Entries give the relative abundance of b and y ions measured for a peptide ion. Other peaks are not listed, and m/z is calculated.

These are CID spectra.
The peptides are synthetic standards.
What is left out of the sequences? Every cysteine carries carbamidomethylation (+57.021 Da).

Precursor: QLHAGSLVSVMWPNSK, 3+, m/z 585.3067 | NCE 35
picco 174.598 int. 1 y(3)++; picco 190.108 int. 1 b(3)++; picco 223.124 int. 1 y(4)++; picco 225.627 int. 1 b(4)++; picco 234.145 int. 2 y(2)+;
picco 242.150 int. 2 b(2)+; picco 254.137 int. 1 b(5)++; picco 316.164 int. 3 y(5)++; picco 348.188 int. 2 y(3)+; picco 354.195 int. 2 b(7)++;
picco 379.209 int. 1 b(3)+; picco 381.684 int. 24 y(6)++; picco 403.730 int. 17 b(8)++; picco 431.218 int. 9 y(7)++; picco 445.241 int. 57 y(4)+;
picco 447.246 int. 19 b(9)++; picco 450.246 int. 16 b(4)+; picco 474.734 int. 22 y(8)++; picco 496.780 int. 48 b(10)++; picco 507.267 int. 9 b(5)+;
picco 524.268 int. 13 y(9)++; picco 562.300 int. 79 b(11)++; picco 624.326 int. 2 y(11)++; picco 631.320 int. 100 y(5)+; picco 655.340 int. 71 b(12)++;
picco 688.356 int. 4 y(13)++; picco 703.866 int. 3 b(13)++; picco 707.383 int. 10 b(7)+; picco 756.885 int. 13 y(14)++; picco 760.888 int. 8 b(14)++;
picco 762.360 int. 79 y(6)+; picco 804.404 int. 19 b(15)++; picco 806.452 int. 16 b(8)+; picco 813.427 int. 5 y(15)++; picco 861.429 int. 7 y(7)+;
picco 893.484 int. 9 b(9)+; picco 948.461 int. 13 y(8)+; picco 992.552 int. 7 b(10)+; picco 1047.529 int. 1 y(9)+; picco 1123.593 int. 4 b(11)+;
picco 1309.672 int. 1 b(12)+

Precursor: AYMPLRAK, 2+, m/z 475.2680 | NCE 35
picco 147.113 int. 1 y(1)+; picco 218.150 int. 1 y(2)+; picco 235.108 int. 32 b(2)+; picco 244.171 int. 1 y(4)++; picco 292.698 int. 7 y(5)++;
picco 358.218 int. 47 y(6)++; picco 366.148 int. 7 b(3)+; picco 374.251 int. 2 y(3)+; picco 402.215 int. 1 b(7)++; picco 439.749 int. 7 y(7)++;
picco 463.201 int. 1 b(4)+; picco 487.335 int. 2 y(4)+; picco 576.285 int. 1 b(5)+; picco 584.388 int. 100 y(5)+; picco 715.428 int. 26 y(6)+;
picco 732.386 int. 2 b(6)+; picco 803.423 int. 3 b(7)+; picco 878.492 int. 1 y(7)+

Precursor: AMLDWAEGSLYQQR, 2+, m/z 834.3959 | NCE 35
picco 303.178 int. 11 y(2)+; picco 316.169 int. 2 b(3)+; picco 426.222 int. 1 y(7)++; picco 431.196 int. 49 b(4)+; picco 431.236 int. 49 y(3)+;
picco 526.262 int. 1 y(9)++; picco 594.299 int. 82 y(4)+; picco 617.275 int. 23 b(5)+; picco 619.302 int. 5 y(10)++; picco 676.815 int. 4 y(11)++;
picco 688.312 int. 33 b(6)+; picco 707.383 int. 30 y(5)+; picco 733.357 int. 20 y(12)++; picco 794.416 int. 30 y(6)+; picco 798.877 int. 2 y(13)++;
picco 817.355 int. 49 b(7)+; picco 851.437 int. 100 y(7)+; picco 874.376 int. 14 b(8)+; picco 961.408 int. 18 b(9)+; picco 980.480 int. 69 y(8)+;
picco 1051.517 int. 58 y(9)+; picco 1074.492 int. 27 b(10)+; picco 1237.556 int. 52 b(11)+; picco 1237.596 int. 52 y(10)+; picco 1352.623 int. 13 y(11)+;
picco 1365.614 int. 17 b(12)+; picco 1465.707 int. 3 y(12)+; picco 1493.673 int. 11 b(13)+